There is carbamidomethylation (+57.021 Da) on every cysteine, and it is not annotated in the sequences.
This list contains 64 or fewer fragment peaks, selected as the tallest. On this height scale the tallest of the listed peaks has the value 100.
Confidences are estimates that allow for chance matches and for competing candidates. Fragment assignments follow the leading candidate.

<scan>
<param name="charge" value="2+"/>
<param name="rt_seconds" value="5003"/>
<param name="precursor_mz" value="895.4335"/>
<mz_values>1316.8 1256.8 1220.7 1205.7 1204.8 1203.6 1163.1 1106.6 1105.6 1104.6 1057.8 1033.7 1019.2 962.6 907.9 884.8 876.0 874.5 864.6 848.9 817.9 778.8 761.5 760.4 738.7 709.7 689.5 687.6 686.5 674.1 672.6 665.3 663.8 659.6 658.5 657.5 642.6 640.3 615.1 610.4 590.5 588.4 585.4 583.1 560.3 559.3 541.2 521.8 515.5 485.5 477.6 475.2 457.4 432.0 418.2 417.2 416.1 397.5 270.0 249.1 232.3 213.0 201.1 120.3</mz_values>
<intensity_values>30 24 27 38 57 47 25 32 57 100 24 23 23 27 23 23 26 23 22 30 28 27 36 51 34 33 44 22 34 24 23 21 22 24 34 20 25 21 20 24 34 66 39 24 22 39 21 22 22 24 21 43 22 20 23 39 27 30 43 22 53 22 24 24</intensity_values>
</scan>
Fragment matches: 232.3: y2; 475.2: y5; 590.5: y6; 689.5: y7; 760.4: y8; 1033.7: y10; 1104.6: y11; 1203.6: y12; 1316.8: y13; 417.2: b4; 686.5: b7; 1105.6: y11 M+1
Best candidate: FGPDGLVACIAVDAGDGR
Estimated confidence: firm
Also possible: n/a
PTMs: only the fixed ones; Monoisotopic mass: 1788.8465 Da; Precursor error: +3.3 ppm; Intensity explained: 28%; Bonds covered: 10 of 17; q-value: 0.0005; Taxon: Methylorubrum extorquens; Neutral mass: 1788.852 Da; Residues the ladder does not order: F1-D4, C9-I10, A14-D16, G17-R18

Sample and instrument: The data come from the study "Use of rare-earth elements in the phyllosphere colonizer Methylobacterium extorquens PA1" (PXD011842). Source organism: Methylorubrum extorquens PA1. Recorded for this sample: strain: PA1; material: bacterial cells. Protease for the digest: trypsin. Tandem mass spectra were obtained on Orbitrap Fusion by means of HCD fragmentation. MS2 resolution: low (0.5 m/z tolerance).